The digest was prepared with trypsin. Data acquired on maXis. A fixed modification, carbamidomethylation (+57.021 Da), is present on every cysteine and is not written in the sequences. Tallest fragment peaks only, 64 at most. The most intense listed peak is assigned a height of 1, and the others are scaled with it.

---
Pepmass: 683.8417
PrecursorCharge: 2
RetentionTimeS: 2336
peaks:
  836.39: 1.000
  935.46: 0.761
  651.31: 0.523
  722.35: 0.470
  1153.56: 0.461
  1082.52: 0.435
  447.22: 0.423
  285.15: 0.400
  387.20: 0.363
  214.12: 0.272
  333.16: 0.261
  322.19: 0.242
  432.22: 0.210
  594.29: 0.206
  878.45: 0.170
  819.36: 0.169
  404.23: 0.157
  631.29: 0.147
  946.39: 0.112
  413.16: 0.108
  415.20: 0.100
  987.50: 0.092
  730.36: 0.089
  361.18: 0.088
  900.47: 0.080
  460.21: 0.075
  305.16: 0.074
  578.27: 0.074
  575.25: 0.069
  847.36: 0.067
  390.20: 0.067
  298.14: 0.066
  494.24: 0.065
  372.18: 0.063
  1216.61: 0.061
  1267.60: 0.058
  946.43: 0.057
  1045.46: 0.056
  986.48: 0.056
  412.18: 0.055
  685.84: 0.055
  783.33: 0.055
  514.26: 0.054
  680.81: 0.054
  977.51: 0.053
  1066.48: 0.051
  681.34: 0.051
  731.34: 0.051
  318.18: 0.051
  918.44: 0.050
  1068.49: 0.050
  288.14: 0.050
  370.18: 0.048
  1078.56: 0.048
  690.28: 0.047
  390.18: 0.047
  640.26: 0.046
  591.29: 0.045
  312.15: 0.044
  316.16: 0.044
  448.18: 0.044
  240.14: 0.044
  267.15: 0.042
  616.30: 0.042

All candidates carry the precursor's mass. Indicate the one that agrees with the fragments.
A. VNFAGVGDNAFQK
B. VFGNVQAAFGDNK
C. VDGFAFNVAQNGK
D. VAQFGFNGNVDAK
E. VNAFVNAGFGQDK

Choose E, VNAFVNAGFGQDK. Ion types: b and y; matched: 8 for A, 3 for B, 2 for C, 1 for D and 13 for E.

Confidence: confident, 99%
Ions assigned:
m/z 214.12: b2
m/z 267.15: b3-18
m/z 285.15: b3
m/z 318.18: internal-AFV
m/z 333.16: internal-NAF
m/z 372.18: y3-18
m/z 390.18: internal-NAGF
m/z 390.20: y3
m/z 404.23: a4
m/z 415.20: b4-17
m/z 432.22: b4
m/z 447.22: y4
m/z 448.18: internal-FGQD
m/z 514.26: b5-17
m/z 594.29: y5
m/z 651.31: y6
m/z 722.35: y7
m/z 819.36: y8-17
m/z 836.39: y8
m/z 918.44: y9-17
m/z 935.46: y9
m/z 1082.52: y10
m/z 1153.56: y11
m/z 1267.60: y12